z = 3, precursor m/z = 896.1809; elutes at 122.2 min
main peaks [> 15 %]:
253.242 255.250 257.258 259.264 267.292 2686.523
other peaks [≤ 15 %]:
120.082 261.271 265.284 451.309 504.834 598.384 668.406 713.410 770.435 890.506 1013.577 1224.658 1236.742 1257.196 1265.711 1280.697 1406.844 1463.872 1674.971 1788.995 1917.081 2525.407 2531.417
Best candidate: [+304.2071]-VK[+304.2071]GDLDVAGPNLEGDFK[+304.2071]
Posterior probability: 99%
Modifications: a TMTpro tag on the N-terminus, a TMTpro tag on K2 and a TMTpro tag on K17 | Chemical formula: C102[13C]21H199N23[15N]6O36 | Theoretical neutral mass: 2685.5159 Da | Precursor mass error: +1.8 ppm | Bonds covered: 8 of 16 | Observed mass: 2685.521 Da | Order not shown by the fragments: V1-D6, P10-N11, L12-E13, F16-K17
Peak annotations:
- Imm-F, 120.082
- y2+, 598.384
- b7++, 668.406
- y3+, 713.410
- y4+, 770.435
- precursor-NH3+++, 890.506
- b6+, 1236.742
- y9+, 1280.697
- b8+, 1406.844
- b9+, 1463.872
- b11+, 1674.971
- b13+, 1917.081
- precursor+, 2686.523

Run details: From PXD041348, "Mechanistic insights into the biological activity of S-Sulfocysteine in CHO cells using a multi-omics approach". Sample origin: Cricetulus griseus. Conditions of this sample: run type: fraction series; strain: CHO-K1 GS; material: cells; extract: tryptic peptides, high pH reversed-phase fraction; fraction: fraction 3. The proteins were cleaved with trypsin. Spectra were acquired on timsTOF Pro.